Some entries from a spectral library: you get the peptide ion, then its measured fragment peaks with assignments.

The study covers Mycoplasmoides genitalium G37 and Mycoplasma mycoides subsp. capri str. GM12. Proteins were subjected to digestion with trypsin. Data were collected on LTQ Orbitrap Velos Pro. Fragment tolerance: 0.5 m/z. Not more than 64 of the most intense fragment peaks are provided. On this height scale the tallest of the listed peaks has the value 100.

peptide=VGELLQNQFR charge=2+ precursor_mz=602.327
243.14 6
286.20 8 b3
288.25 6
300.18 17
322.20 20 y2
371.33 6 a4
399.31 18 b4
413.39 7
450.30 14 y3
459.70 5
467.40 4
484.36 14 a5
494.56 6
512.40 34 b5
513.44 6 b5 isotope
515.58 5
524.51 10 y8^2+
529.99 4
544.25 5
546.15 4
552.89 12 y9^2+
564.40 50 y4
565.47 13 y4 isotope
579.17 4
580.13 7
584.59 12
585.42 22
586.36 5
589.80 4
592.86 9
593.77 24
623.47 5 b6-17
640.44 19 b6
641.43 5 b6 isotope
675.49 7 y5-17
692.45 100 y5
693.48 38 y5 isotope
694.62 4
704.51 5
737.57 10 b7-17
745.60 6
754.61 6 b7
755.52 4
776.66 6
788.59 9
805.56 67 y6
806.57 32 y6 isotope
807.69 4
816.78 9
817.60 4
865.62 14 b8-17
882.66 15 b8
883.70 4 b8 isotope
905.55 19
906.65 5
918.79 29 y7
919.76 10 y7 isotope
990.82 4
991.69 5
1012.72 9
1029.75 8 b9
1030.78 8
1047.84 4
1105.80 5
Conf.: 0.99

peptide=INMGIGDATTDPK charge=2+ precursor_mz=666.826
244.15 21
261.21 27
262.25 9
334.26 11
372.26 12
376.35 10
416.36 11 b4
429.32 12
471.35 13
476.38 11
482.42 12
512.33 11 b5-17
529.36 27 b5
544.44 9 y5-17 or y11-18^2+
546.66 13
553.61 22 y11^2+
556.07 36
558.40 14
561.42 27 y5
594.59 10
610.77 10
611.52 11
627.57 10
632.42 14 y6
633.27 16
641.76 10
645.60 12
649.23 17
650.25 51
650.88 10
658.25 51 precursor-18^2+
659.25 39
690.50 18
736.65 20
749.59 18
759.62 13
760.60 17
777.58 64
778.60 25
804.55 80 y8
805.57 35 y8 isotope
806.62 10
863.57 20
864.79 23
906.67 10
917.76 11 y9
946.70 17
947.76 9
963.64 14
974.67 30 y10
975.73 19 y10 isotope
976.78 13
977.77 10
1056.72 13
1072.87 10
1074.73 100
1075.74 47
1076.68 11
1089.66 44 b11
1090.78 35 b11 isotope
1091.91 28
1105.69 28 y11
1106.85 16 y11 isotope
1188.89 14
Conf.: 0.99